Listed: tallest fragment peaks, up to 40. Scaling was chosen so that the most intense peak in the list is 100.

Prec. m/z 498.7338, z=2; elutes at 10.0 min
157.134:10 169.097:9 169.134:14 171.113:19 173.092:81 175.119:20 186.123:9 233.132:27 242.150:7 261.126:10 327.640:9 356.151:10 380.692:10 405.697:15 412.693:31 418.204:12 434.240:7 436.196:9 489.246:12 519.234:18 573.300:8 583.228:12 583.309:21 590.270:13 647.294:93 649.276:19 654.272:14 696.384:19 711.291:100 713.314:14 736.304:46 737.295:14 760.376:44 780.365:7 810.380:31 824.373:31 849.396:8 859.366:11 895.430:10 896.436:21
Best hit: TALGAM[Oxidation]M[Oxidation]NR
Est. probability: 99%
Modified residues: oxidation on M6 and oxidation on M7
Molecular formula: C38H69N13O14S2
Error: +0.2 ppm
Share of listed intensity explained: 57%
Neutral mass: 995.453 Da
Residues whose order the peaks leave open: T1-A2, M7-N8
Identified fragments:
m/z 173.092: b2+
m/z 175.119: y1+
m/z 242.150: internal ALG
m/z 327.640: y5++
m/z 356.151: y6++
m/z 380.692: y7-CH4SO++
m/z 412.693: y7++
m/z 436.196: y3+
m/z 519.234: y4-CH4SO+
m/z 583.228: y4+
m/z 590.270: y5-CH4SO+
m/z 647.294: y6-CH4SO+
m/z 654.272: y5+
m/z 711.291: y6+
m/z 760.376: y7-CH4SO+
m/z 824.373: y7+

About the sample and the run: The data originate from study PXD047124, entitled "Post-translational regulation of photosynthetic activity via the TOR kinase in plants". Biological source: Nicotiana benthamiana. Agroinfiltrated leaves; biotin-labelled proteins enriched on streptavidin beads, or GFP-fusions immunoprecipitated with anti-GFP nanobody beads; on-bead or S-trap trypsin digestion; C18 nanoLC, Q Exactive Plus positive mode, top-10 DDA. Recorded for this sample: material: leaf; treatment: biotin labelling; extract: streptavidin enrichment of biotinylated proteins. The digest was prepared with trypsin. Ion dissociation was performed by HCD.